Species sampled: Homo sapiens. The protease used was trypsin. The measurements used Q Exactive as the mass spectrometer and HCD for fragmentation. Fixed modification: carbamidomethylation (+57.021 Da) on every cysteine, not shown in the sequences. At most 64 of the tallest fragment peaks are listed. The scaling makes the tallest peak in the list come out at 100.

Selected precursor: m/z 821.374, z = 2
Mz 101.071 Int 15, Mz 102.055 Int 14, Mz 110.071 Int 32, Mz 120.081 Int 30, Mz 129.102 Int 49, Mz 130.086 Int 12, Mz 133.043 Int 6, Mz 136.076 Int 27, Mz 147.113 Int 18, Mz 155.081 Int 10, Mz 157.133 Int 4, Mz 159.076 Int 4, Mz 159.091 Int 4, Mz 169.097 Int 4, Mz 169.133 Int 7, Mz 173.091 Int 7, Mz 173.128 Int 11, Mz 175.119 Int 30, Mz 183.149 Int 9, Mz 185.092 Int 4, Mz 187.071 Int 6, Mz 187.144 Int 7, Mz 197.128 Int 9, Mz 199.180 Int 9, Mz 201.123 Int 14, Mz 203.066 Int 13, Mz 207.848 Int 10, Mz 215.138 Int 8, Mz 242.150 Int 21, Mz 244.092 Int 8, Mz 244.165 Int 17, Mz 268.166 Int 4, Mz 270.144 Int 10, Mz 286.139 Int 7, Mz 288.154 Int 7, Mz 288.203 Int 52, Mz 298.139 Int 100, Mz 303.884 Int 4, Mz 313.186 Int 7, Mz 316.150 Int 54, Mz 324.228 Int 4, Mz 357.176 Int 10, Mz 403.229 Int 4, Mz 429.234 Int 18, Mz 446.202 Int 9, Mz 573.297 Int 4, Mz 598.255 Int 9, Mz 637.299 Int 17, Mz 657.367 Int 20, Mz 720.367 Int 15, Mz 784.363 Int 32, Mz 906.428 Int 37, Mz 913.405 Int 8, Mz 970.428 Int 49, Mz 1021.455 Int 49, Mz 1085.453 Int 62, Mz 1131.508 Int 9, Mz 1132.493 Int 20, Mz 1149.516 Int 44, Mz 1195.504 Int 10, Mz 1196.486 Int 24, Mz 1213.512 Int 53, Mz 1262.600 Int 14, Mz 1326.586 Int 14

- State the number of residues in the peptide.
  14 residues long.

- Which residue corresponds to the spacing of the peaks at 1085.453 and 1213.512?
  Gap of 128.059 observed, consistent with residue mass 128.059 for glutamine (Q).

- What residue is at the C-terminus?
  R = arginine.

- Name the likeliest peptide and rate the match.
  DSLLQDGEFSM[Oxidation]DLR 0.99

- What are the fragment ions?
  101.071 imm(Q); 102.055 imm(E); 120.081 imm(F); 159.076 int(GE-CO); 173.128 int(SL-CO); 175.119 y1+; 187.071 int(GE); 201.123 int(SL); 203.066 b2+; 242.150 int(LQ); 244.092 int(QD); 288.154 a3+; 288.203 y2+; 298.139 b3-H2O+; 316.150 b3+; 357.176 int(LQD); 403.229 y3+; 429.234 b4+; 573.297 y5-CH4SO+; 598.255 y10-H2O++; 637.299 y5+; 720.367 y6-CH4SO+; 784.363 y6+; 906.428 y8-CH4SO+; 913.405 y7+; 970.428 y8+; 1021.455 y9-CH4SO+; 1085.453 y9+; 1149.516 y10-CH4SO+; 1195.504 y10-H2O+; 1196.486 y10-NH3+; 1213.512 y10+; 1262.600 y11-CH4SO+; 1326.586 y11+

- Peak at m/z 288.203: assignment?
  The peak at m/z 288.203 is assigned to y2+, which represents the last 2 residues (LR), charge 1+.

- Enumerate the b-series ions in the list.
  b2, b3 and b4.

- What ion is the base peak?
  m/z 298.139 = b3-H2O+; the first 3 residues (DSL), charge 1+ after loss of water.

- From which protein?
  Profilin-1 (PFN1, P07737), residues 76 to 89.